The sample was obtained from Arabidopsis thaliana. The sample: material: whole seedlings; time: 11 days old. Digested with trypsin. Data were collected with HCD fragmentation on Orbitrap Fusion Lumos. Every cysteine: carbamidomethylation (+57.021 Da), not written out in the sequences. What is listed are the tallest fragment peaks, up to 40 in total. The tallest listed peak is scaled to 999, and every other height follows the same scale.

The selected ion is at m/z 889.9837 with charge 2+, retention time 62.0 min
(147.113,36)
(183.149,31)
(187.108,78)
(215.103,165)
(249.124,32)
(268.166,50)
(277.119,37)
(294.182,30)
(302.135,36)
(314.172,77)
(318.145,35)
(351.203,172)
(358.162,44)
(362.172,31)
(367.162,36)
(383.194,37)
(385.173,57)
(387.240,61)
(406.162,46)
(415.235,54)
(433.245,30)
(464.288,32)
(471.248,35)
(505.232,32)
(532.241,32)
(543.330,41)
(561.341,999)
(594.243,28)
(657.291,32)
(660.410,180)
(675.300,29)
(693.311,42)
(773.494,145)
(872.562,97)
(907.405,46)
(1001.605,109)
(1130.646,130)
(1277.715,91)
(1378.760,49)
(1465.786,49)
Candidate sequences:
1. VDVSTFEEVLVPIGFK (prob. 99%)
Elemental formula: C84H131N17O25
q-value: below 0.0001
Precursor neutral mass: 1777.953 Da
Order taken from the database: V1-D2
Peak annotations:
mz,ion
147.113,y1
187.108,a2
215.103,b2
249.124,TF internal
268.166,PIG internal
277.119,FE internal
294.182,y2
302.135,DVS internal
314.172,b3
351.203,y3
358.162,EEV internal
383.194,b4-H2O
406.162,FEE internal
415.235,PIGF internal
464.288,y4
471.248,EEVL internal
505.232,FEEV internal
561.341,y5
660.410,y6
773.494,y7
872.562,y8
907.405,b8
1001.605,y9
1130.646,y10
1277.715,y11
1378.760,y12
1465.786,y13